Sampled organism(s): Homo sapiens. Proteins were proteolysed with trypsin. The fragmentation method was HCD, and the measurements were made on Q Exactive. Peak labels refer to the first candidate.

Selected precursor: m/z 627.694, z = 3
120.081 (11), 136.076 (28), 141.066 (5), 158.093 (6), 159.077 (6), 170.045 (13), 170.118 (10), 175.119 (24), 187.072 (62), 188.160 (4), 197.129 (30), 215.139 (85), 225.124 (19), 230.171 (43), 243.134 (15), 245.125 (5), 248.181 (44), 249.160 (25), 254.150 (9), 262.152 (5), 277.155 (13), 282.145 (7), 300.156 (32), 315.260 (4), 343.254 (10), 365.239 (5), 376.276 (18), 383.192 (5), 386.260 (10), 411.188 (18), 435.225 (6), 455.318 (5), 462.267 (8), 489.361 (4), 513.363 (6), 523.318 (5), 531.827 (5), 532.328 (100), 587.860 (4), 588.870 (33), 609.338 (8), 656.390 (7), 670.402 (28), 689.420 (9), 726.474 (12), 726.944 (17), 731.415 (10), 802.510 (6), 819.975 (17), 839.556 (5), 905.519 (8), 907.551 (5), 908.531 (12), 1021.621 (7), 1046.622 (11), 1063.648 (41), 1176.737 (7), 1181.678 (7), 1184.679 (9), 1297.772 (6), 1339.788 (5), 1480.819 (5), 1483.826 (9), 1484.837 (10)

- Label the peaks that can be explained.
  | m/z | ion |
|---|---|
| 120.081 | imm. F |
| 136.076 | imm. Y |
| 158.093 | y1-NH3 |
| 159.077 | int(GE-CO) |
| 175.119 | y1 |
| 187.072 | int(GE) |
| 215.139 | a2 |
| 225.124 | b2-H2O |
| 230.171 | tag ion |
| 243.134 | b2 |
| 245.125 | y2-NH3 |
| 249.160 | int(LY-CO) |
| 262.152 | y2 |
| 277.155 | int(LY) |
| 282.145 | b3-H2O |
| 300.156 | b3 |
| 411.188 | b4-H2O |
| 435.225 | int(FSIS) |
| 455.318 | int(PK[+229.1629]) |
| 462.267 | y4 |
| 523.318 | y7-H2O 2+ |
| 532.328 | y7 2+ |
| 588.870 | y8 2+ |
| 609.338 | y5 |
| 670.402 | y9 2+ |
| 689.420 | int(PK[+229.1629]FS) |
| 726.944 | y10 2+ |
| 819.975 | y12 2+ |
| 1046.622 | y7-NH3 |
| 1063.648 | y7 |
| 1176.737 | y8 |
| 1339.788 | y9 |

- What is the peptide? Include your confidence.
  EIGELYLPK[+229.1629]FSISR (0.99)